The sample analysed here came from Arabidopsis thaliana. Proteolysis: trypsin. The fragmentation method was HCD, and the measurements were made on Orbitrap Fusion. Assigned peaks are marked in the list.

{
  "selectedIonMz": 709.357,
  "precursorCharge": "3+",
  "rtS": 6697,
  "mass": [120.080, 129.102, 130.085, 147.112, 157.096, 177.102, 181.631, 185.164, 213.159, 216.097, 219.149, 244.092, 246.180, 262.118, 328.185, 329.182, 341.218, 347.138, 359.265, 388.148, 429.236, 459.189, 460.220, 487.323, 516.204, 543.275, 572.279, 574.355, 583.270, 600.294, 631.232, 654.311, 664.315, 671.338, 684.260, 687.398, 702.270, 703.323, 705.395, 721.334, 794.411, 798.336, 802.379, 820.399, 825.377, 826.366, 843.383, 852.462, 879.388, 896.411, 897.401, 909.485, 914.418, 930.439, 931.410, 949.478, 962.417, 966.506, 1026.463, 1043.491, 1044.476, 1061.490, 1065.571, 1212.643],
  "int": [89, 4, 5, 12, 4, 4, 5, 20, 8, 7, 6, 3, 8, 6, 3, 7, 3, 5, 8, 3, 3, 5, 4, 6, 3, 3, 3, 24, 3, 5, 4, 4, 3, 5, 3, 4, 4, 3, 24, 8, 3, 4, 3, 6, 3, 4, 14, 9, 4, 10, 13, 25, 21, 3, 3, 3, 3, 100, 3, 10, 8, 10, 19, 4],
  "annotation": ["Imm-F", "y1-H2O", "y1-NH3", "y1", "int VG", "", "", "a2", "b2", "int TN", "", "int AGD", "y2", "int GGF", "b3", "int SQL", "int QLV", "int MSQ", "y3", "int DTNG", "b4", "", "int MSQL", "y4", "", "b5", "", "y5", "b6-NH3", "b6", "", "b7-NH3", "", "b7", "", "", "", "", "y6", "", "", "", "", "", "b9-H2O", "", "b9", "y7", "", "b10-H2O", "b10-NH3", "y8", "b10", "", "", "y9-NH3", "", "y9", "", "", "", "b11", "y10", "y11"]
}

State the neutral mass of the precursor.
2125.049 Da [(m/z − 1.00728) × 3].

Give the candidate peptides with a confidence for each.
LVDTNGAGDAFVGGFMSQLVK, probability 99%

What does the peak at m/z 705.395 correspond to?
The peak at m/z 705.395 is assigned to y6, which represents the last 6 residues (MSQLVK), charge 1+.

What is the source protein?
Adenosine kinase 2 (ADK2, Q9LZG0), residues 292 to 312; number of other genes with the same peptide: 3.

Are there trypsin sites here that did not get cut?
No missed cleavages.

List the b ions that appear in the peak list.
b2, b3, b4, b5, b6, b7, b9, b10 and b11.